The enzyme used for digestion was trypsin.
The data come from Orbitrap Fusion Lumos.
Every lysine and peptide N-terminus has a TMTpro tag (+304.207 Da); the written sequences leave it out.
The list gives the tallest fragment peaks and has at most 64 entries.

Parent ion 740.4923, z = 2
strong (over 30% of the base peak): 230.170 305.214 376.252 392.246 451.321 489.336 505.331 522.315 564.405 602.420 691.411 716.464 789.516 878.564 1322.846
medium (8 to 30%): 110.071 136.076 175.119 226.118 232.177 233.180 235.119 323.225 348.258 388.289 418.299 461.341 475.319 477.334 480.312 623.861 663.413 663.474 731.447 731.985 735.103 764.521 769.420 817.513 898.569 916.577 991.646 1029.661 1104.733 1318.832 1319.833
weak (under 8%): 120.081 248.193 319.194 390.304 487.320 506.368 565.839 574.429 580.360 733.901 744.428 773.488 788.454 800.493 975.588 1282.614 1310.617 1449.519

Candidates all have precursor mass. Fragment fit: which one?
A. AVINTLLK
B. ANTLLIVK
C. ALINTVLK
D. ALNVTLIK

C fits best.

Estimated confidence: secure
Interpreted peaks: 305.214 -> tag ion; 348.258 -> a1; 376.252 -> b1; 451.321 -> y1; 461.341 -> a2; 487.320 -> y6-H2O(2+); 489.336 -> b2; 564.405 -> y2; 574.429 -> a3; 602.420 -> b3; 663.474 -> y3; 716.464 -> b4; 731.985 -> p-NH3(2+); 764.521 -> y4; 789.516 -> a5; 817.513 -> b5; 878.564 -> y5; 898.569 -> b6-H2O; 916.577 -> b6; 991.646 -> y6; 1029.661 -> b7; 1104.733 -> y7